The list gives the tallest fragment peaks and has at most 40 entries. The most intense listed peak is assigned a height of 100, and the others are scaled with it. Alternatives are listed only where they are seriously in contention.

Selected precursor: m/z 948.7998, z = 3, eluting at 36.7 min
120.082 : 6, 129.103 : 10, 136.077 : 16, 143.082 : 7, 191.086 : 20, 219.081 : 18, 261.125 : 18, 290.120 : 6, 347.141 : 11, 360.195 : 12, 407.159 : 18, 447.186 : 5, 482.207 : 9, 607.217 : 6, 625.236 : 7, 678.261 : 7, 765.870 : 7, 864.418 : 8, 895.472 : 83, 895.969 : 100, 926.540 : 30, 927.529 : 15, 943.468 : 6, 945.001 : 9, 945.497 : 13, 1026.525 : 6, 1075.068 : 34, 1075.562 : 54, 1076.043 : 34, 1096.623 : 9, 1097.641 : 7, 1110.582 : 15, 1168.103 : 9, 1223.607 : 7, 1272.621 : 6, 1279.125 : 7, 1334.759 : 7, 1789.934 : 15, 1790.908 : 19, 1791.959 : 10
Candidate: SMAGYDAPYVPGWDTHGLPIEQQAIK, 0.90
Modifications: none | Explained intensity: 77% | Bond coverage: 11 of 25 | Observed mass: 2843.378 Da | Cleavage: one end was not made by the enzyme | Residues the ladder does not order: S1-M2, P11-D14, T15-L18, P19-K26
Matched peaks: 895.969 y16 2+ isotope, 895.472 y16 2+, 1075.562 y19 2+ isotope, 1075.068 y19 2+, 926.540 y8, 191.086 a2, 219.081 b2, 407.159 int(AGYD), 261.125 int(PY), 136.077 Y immonium, 1110.582 y20 2+, 1789.934 y16, 945.497 y17 2+ isotope, 360.195 int(PYV), 347.141 b4, 129.103 y1-H2O, 945.001 y17 2+, 1168.103 y21 2+, 625.236 b6, 1334.759 y12, 678.261 b7-H2O, 607.217 b6-H2O, 1026.525 y18 2+, 290.120 b3

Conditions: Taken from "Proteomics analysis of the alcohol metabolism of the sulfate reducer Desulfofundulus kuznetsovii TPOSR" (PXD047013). Sample: Desulfofundulus sp. TPOSR. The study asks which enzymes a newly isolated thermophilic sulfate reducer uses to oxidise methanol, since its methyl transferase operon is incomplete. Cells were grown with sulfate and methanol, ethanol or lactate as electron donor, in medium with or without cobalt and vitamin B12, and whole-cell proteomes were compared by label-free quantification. Conditions of this sample: strain: TPOSR (DSM 110707); genome: GCF_011393055.1; material: cells; treatment: lactate (20 mM) as electron donor; time: mid-exponential phase. Enzyme: trypsin. MS/MS on Orbitrap Exploris 480, fragmentation by HCD.